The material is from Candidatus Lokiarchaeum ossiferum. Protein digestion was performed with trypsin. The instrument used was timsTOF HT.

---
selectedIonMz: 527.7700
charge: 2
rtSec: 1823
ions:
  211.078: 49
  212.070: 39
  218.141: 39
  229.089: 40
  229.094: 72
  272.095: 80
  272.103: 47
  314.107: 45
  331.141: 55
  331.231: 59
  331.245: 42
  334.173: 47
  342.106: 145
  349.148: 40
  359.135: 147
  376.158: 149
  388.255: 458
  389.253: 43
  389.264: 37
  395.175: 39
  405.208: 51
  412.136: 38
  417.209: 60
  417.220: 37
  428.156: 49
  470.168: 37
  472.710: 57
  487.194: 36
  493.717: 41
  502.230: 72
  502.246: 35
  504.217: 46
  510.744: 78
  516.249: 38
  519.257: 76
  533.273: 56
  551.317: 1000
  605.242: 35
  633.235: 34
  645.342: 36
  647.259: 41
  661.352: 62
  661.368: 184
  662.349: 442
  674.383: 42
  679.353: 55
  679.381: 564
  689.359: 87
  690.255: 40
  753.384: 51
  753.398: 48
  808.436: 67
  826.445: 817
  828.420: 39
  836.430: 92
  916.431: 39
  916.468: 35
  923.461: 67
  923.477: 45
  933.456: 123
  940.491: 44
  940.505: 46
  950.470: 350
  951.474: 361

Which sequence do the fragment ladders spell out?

With a charge of 2+, the precursor at m/z 527.7700 amounts to 1053.525 Da as a neutral molecule.

y ladder from the C-terminus, baseline water + proton = 19.018:
y 331.231: +312.213 = maybe R + R
y 388.255: +57.024 = G
y 551.317: +163.062 = Y
y 679.381: +128.064 = Q
y 826.445: +147.064 = F
y 940.491: +114.046 = N
What remains between the final y ion and the whole peptide (MH+)? 114.04 = N

The b series is read from the N-terminus and starts from a proton (1.007):
b2 229.094: +228.087 = possibly M + P, or N + N (order not shown)
b3 376.158: +147.064 = F
b4 504.217: +128.059 = Q

Sequence with mass gaps: NNFQYG[312.213].

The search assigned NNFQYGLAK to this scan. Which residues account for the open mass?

Gap 312.213 -> LAK (312.216)
The whole peptide comes to 1053.524 Da, against 1053.525 measured.

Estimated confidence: secure, 99%
Fragment assignments: 212.07: b2-NH3 | 229.09: b2 | 331.23: y3 | 334.17: internal YGL | 349.15: internal QYG | 359.14: b3-NH3 | 376.16: b3 | 388.26: y4 | 405.21: y7-NH3++ | 487.19: b4-NH3 | 504.22: b4 | 519.26: parent-NH3++ | 551.32: y5 | 662.35: y6-NH3 | 679.38: y6 | 826.45: y7 | 923.46: y8-NH3 | 940.49: y8